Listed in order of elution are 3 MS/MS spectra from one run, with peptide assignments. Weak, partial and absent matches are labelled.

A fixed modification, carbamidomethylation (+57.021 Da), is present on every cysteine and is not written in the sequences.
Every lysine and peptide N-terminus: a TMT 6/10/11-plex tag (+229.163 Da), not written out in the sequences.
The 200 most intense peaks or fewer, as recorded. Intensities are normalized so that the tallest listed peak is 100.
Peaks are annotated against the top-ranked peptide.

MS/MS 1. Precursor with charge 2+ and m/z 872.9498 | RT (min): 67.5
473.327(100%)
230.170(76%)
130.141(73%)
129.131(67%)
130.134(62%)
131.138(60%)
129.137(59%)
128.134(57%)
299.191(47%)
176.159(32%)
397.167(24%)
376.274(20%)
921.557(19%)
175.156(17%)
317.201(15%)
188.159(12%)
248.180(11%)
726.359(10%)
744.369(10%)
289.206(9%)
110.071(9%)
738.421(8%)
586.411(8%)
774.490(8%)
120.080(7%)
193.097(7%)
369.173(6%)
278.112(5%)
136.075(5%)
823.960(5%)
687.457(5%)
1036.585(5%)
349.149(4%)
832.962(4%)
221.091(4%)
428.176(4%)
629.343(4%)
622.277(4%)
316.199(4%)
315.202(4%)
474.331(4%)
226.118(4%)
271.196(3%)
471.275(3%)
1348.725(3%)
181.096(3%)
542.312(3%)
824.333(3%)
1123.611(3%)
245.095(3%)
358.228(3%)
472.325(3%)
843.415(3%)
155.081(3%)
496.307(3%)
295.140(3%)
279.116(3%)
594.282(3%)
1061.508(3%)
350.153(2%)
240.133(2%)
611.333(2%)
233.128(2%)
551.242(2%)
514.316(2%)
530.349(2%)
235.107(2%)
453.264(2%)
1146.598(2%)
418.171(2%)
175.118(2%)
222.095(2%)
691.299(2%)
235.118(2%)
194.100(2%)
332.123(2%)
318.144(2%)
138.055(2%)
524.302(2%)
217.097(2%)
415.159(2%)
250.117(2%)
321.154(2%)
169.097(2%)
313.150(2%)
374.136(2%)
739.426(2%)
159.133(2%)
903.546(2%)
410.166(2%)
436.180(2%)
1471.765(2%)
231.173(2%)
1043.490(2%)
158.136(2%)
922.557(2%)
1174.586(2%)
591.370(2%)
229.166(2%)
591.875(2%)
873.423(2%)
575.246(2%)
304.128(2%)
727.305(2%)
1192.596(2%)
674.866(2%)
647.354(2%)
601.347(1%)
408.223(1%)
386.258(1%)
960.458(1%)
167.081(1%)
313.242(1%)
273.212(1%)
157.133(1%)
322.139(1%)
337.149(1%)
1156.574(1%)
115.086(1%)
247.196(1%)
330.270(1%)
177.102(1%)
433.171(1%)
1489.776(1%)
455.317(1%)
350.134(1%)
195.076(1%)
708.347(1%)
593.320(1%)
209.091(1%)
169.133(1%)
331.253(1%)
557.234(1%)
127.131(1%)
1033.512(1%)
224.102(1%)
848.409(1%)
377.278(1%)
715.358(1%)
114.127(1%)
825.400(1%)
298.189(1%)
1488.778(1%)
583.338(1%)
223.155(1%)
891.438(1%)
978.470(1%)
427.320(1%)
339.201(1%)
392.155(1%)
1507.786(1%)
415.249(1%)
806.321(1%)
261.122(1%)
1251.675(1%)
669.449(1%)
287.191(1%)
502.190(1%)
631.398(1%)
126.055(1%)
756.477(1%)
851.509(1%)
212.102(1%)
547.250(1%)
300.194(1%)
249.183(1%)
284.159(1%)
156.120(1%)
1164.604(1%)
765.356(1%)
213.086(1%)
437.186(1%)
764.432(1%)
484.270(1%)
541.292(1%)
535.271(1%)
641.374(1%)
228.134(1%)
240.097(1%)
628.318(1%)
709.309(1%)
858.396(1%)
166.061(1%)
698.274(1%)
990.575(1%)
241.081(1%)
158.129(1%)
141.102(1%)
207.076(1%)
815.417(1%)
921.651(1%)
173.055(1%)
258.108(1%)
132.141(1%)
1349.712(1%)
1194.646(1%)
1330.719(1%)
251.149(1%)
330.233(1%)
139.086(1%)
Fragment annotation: none
Possible identities: not identified

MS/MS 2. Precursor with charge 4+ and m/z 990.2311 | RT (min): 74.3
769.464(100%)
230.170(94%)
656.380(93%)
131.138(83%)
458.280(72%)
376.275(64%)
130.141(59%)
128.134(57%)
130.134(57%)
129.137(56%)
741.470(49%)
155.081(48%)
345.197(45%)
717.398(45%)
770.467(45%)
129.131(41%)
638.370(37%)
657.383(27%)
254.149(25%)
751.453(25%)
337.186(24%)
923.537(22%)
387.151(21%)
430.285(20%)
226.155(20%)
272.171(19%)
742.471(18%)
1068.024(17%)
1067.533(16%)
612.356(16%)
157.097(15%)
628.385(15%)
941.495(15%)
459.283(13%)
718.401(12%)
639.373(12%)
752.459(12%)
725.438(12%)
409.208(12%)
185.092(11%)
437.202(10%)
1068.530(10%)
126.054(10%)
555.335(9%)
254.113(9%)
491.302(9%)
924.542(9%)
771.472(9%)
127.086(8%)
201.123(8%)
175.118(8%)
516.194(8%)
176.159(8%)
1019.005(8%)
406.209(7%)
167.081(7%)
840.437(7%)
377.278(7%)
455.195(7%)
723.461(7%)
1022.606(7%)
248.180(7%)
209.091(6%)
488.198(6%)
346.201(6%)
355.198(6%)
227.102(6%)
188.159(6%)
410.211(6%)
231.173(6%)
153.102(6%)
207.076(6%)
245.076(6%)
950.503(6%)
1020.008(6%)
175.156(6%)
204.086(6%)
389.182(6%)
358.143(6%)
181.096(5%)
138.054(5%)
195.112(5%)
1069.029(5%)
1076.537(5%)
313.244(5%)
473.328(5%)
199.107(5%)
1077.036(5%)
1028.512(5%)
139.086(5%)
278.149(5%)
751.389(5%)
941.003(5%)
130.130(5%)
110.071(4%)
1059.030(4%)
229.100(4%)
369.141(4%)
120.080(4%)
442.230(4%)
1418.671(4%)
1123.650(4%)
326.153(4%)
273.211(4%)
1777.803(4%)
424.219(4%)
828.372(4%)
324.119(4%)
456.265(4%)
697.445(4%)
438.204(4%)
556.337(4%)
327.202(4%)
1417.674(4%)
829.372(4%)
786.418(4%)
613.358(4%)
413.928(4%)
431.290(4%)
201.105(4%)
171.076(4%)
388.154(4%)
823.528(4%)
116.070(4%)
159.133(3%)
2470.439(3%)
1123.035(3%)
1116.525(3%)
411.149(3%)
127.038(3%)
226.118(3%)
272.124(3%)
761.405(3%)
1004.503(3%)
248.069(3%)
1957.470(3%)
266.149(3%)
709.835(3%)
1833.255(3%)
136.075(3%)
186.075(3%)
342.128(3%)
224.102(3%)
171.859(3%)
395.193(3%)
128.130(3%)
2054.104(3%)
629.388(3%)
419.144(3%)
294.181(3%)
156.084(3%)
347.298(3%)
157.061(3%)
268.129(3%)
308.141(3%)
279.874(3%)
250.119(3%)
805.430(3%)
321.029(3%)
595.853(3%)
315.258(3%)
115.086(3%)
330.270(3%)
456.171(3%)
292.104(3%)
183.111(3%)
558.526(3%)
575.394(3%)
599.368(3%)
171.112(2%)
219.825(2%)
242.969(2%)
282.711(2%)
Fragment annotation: none
Possible identities: unassigned

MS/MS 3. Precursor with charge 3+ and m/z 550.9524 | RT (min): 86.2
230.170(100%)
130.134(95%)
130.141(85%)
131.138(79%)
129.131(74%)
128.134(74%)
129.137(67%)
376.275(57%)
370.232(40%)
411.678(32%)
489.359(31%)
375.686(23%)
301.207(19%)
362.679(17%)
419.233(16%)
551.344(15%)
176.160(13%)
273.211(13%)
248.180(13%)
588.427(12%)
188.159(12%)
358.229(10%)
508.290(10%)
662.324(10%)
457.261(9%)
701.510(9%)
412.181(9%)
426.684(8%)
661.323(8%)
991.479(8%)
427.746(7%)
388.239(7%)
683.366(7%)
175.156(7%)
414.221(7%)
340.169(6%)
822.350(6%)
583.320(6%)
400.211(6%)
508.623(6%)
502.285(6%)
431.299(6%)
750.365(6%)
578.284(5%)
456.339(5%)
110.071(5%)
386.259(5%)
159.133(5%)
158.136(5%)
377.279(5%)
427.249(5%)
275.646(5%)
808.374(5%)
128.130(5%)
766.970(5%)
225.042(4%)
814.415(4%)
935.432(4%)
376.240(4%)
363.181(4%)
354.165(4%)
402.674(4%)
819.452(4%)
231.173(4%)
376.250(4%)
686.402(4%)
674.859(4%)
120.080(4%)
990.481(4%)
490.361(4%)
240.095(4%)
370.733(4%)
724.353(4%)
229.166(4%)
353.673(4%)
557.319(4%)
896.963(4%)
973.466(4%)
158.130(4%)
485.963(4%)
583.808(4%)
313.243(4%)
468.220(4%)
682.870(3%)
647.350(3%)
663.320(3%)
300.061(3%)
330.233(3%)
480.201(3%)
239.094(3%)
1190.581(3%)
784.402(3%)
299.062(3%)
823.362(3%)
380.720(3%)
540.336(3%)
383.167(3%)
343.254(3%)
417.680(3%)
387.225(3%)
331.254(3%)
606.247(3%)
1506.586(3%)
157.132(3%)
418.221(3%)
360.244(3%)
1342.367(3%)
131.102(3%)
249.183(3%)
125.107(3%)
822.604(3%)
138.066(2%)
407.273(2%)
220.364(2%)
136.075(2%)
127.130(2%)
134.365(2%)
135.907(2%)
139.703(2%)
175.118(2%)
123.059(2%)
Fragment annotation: none
Possible identities: no confident match

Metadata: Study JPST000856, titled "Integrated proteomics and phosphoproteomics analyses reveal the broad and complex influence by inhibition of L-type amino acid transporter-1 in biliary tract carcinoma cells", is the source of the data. Sample organism: Homo sapiens. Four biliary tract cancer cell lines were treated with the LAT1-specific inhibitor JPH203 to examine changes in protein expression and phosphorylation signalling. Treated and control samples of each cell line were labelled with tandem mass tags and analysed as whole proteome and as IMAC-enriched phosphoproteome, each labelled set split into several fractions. Sample conditions: strain: KKU-100; material: biliary tract cancer cells; extract: IMAC phosphopeptide enrichment. The peptides result from digestion with trypsin. The spectra were recorded on Q Exactive.